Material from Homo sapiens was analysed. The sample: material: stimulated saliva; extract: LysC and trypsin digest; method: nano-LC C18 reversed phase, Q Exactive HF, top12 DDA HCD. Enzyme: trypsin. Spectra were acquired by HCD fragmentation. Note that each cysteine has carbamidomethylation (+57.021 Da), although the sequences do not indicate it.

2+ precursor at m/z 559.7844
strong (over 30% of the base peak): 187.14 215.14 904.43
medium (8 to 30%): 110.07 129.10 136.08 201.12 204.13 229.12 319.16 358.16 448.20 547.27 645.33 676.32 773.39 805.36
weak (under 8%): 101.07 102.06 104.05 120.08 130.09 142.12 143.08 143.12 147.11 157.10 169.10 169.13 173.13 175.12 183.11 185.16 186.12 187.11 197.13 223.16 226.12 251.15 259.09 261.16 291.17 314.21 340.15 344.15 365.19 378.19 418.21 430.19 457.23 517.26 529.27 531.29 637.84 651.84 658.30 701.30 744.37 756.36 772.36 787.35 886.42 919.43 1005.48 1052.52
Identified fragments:
  147.11 y_1 +K
  204.13 y_2 +G
  319.16 y_3 +D
  448.20 y_4 +Q[Deamidated]
  547.27 y_5 +V
  676.32 y_6 +E
  805.36 y_7 +E
  904.43 y_8 +V
  215.14 b_2 +TI
  314.21 b_3 +V
  129.10 y_1-H2O
  130.09 y_1-NH3
  186.12 y_2-H2O
  187.11 y_2-NH3
  430.19 y_4-H2O
  529.27 y_5-H2O
  658.30 y_6-H2O
  787.35 y_7-H2O
  886.42 y_8-H2O
  197.13 b_2-H2O
  187.14 a_2
  201.12 internal-VE-CO
  229.12 internal-VE
  259.09 internal-EE
  340.15 internal-VEE-H2O
  344.15 internal-VQ[Deamidated]D
  358.16 internal-VEE
  457.23 internal-VEEV
  102.06 immonium E
Interpretation: TIVEEVQ[Deamidated]DGK
Estimated probability: 99%
Formula: C47H79N11O20 | Calculated monoisotopic mass: 1117.5503 Da | Share of listed intensity explained: 72% | Cleavages seen: 8 of 9 | Species: Homo sapiens | Measured neutral mass: 1117.554 Da | Residues the ladder does not order: T1-I2